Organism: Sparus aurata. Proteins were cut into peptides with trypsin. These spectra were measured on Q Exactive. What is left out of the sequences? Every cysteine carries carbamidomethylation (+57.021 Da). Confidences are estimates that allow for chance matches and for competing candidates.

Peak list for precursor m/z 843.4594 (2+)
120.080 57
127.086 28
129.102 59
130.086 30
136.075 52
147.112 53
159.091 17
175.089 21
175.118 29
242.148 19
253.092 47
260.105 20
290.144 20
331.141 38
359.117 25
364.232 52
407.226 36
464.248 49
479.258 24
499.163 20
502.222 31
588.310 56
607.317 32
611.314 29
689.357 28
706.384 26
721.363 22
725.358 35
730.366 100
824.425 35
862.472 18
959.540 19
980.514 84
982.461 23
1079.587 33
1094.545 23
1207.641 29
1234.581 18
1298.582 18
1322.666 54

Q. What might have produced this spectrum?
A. LLHDQVGVVNFGPYK
Conf.: good

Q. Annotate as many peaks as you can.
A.
730.37 → y13^2
980.51 → y9
129.10 → y1-H2O
120.08 → imm. F
1322.67 → y12
147.11 → y1
364.23 → b3
136.08 → imm. Y
464.25 → y4
253.09 → internal HD
407.23 → y3
824.43 → y7
725.36 → y6
1079.59 → y10
607.32 → b5
130.09 → y1-NH3
611.31 → y5
1207.64 → y11
689.36 → b6-NH3
706.38 → b6
479.26 → b4
721.36 → y13-H2O^2
862.47 → b8